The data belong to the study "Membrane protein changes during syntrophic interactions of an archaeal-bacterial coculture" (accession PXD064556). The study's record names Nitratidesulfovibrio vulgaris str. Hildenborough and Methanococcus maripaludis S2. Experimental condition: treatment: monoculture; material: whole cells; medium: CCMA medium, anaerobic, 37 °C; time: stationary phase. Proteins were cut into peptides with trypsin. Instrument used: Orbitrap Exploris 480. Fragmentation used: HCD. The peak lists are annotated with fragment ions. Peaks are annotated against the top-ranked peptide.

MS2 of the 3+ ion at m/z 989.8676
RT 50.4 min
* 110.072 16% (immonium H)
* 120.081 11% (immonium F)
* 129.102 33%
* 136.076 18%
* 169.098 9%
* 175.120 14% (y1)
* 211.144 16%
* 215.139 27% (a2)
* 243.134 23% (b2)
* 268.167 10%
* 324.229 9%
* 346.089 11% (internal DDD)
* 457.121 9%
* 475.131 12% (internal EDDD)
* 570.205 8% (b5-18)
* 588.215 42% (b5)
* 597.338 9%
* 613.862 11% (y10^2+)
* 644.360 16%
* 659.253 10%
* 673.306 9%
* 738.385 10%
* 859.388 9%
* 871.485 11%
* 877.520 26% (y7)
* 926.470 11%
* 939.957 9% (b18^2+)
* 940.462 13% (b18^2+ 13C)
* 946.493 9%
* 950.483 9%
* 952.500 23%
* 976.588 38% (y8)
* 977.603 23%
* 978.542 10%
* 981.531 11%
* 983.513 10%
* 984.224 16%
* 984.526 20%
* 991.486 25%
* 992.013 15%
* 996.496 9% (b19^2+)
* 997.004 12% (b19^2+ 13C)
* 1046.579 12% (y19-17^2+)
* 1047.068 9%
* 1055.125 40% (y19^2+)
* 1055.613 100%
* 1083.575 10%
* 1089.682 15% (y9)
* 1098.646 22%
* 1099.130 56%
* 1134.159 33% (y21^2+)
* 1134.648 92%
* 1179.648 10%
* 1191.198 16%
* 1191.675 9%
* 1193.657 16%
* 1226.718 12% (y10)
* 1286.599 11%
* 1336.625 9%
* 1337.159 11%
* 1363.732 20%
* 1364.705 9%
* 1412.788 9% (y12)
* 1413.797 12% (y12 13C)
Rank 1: IEDDDIASPSGKLTIADHLVSLLFIER (probable, 90%)
Mods: none; Elemental formula: C132H215N33O44; Theoretical neutral mass: 2966.5601 Da; Mass error: +7.0 ppm; Explained intensity: 36%; Cleavages seen: 10 of 26; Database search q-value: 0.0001; Measured neutral mass: 2966.581 Da; Order taken from the database: I1-E2, A7-S8, P9-I15, A16-D17, S21-E26